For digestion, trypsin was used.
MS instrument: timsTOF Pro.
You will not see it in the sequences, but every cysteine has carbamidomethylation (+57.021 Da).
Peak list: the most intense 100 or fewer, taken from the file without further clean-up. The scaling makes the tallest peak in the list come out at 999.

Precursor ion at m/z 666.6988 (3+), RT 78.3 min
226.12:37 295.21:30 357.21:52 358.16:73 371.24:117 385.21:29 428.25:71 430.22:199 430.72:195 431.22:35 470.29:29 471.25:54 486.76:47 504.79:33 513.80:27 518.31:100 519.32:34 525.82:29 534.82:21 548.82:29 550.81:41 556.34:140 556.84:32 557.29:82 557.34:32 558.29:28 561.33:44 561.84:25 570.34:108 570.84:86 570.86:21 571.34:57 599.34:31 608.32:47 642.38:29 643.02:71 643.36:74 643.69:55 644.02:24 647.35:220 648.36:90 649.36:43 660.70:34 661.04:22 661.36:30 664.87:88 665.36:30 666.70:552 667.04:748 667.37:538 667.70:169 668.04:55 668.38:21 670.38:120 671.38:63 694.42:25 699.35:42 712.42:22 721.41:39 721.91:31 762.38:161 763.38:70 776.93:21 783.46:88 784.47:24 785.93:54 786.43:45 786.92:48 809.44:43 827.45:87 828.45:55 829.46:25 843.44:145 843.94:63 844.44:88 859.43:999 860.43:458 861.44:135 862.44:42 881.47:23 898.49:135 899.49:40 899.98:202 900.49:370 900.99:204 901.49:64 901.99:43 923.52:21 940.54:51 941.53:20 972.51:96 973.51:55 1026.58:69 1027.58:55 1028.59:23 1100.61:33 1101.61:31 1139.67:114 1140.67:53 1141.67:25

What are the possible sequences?
AKLDEILDKLPDEFPVR (confident)

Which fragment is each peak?
mz,ion
295.21,b3-H2O
357.21,internal-KLD
358.16,internal-LDE
371.24,y3
428.25,b4
430.22,y7++
430.72,y7++ iso1
431.22,y7++ iso2
470.29,internal-ILDK
471.25,internal-LDEI
486.76,y8++
504.79,b9-H2O++
513.80,b9++
518.31,y4
550.81,y9++
557.29,b5
558.29,b5 iso1
561.33,b10-H2O++
561.84,b10-H2O++ iso1
570.34,b10++
570.84,b10++ iso1
571.34,b10++ iso2
608.32,y10++
642.38,a6
643.02,y16+++
643.36,y16+++ iso1
647.35,y5
648.36,y5 iso1
649.36,y5 iso2
660.70,parent-H2O+++
661.04,parent-H2O+++ iso1
661.36,parent-H2O+++ iso2
664.87,y11++
665.36,y11++ iso1
666.70,parent+++
667.04,parent+++ iso1
667.37,parent+++ iso2
667.70,parent+++ iso3
670.38,b6
671.38,b6 iso1
721.41,y12++
721.91,y12++ iso1
762.38,y6
763.38,y6 iso1
776.93,y13-H2O++
783.46,b7
784.47,b7 iso1
785.93,y13++
786.43,y13++ iso1
843.44,y14++
843.94,y14++ iso1
844.44,y14++ iso2
859.43,y7
860.43,y7 iso1
861.44,y7 iso2
862.44,y7 iso3
898.49,b8
899.98,y15++
900.49,y15++ iso1
900.99,y15++ iso2
901.49,y15++ iso3
972.51,y8
973.51,y8 iso1
1026.58,b9
1027.58,b9 iso1
1028.59,b9 iso2
1100.61,y9
1101.61,y9 iso1
1139.67,b10
1140.67,b10 iso1
1141.67,b10 iso2